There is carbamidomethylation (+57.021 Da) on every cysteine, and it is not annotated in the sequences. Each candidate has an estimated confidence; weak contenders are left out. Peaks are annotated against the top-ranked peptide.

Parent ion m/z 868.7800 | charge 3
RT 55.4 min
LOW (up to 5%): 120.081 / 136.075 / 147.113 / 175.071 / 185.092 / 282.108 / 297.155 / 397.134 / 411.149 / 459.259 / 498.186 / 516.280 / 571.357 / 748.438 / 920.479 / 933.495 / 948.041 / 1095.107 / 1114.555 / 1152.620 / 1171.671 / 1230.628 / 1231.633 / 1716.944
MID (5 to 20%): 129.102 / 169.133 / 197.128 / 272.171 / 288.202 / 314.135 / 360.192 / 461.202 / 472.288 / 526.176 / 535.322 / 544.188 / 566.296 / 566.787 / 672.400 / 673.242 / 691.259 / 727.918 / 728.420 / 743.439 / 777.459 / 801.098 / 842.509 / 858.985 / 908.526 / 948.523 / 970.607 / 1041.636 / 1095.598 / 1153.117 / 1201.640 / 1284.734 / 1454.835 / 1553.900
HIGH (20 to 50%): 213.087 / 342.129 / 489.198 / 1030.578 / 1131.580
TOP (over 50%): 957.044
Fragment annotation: 1171.671 y10; 728.420 y13^2+ +GIN; 1095.598 y19^2+; 1153.117 y20^2+ +D; 1201.640 y21^2+ +P; 544.188 b5; 691.259 b6 +F; 948.523 y17-H2O^2+; 282.108 b3-H2O; 397.134 b4-H2O; 526.176 b5-H2O; 673.242 b6-H2O; 175.071 a2; 120.081 imm. F; 136.075 imm. Y
Peptide: DSPDEFPVYVGINEAKKNCIIVP
Probability: 0.90
Modifications: only the fixed ones
Formula: C117H182N28O37S
Calculated mass: 2603.2941 Da
Mass error: +9.2 ppm
Intensity explained: 16%
Bond coverage: 7 of 22
Source protein: Histone PARylation factor 1 (HPF1, Q9NWY4)
Residues: 134-156
Protein's organism: Homo sapiens
Neutral mass: 2603.318 Da
Residues whose order the peaks leave open: D1-S2, P7-V10, G11-N13, E14-P23

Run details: The biological material was derived from Homo sapiens. The peptide ions were fragmented by HCD.